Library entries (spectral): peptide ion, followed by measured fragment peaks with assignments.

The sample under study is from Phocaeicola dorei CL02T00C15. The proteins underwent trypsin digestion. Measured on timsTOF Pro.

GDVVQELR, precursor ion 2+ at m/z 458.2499
mz[244.128]=5.8 (a3)
mz[272.125]=15.0 (b3)
mz[288.206]=7.5 (y2)
mz[348.638]=5.1
mz[360.222]=6.4
mz[371.187]=7.1 (b4)
mz[401.256]=5.0
mz[417.240]=18.1 (y3)
mz[422.162]=5.0
mz[426.257]=5.2
mz[449.250]=6.9 (p-H2O 2+)
mz[456.292]=5.6
mz[493.185]=4.8
mz[510.231]=17.6
mz[512.236]=6.6
mz[527.292]=6.1 (y4-H2O)
mz[528.278]=12.9 (y4-NH3)
mz[533.281]=6.6
mz[536.785]=7.8
mz[545.304]=100.0 (y4)
mz[573.357]=7.2
mz[595.321]=6.0
mz[617.325]=6.7
mz[617.350]=8.1
mz[627.346]=5.2 (y5-NH3)
mz[630.317]=5.2
mz[630.376]=7.8
mz[631.302]=12.3
mz[632.330]=4.8
mz[643.417]=16.1
mz[644.374]=96.3 (y5)
mz[672.355]=4.8
mz[686.406]=4.9
mz[731.394]=10.1
mz[742.372]=5.2
mz[743.449]=12.9 (y6)
mz[744.442]=10.5
mz[753.403]=5.8
mz[753.420]=5.8
mz[818.403]=5.3
Assignment confidence: 99%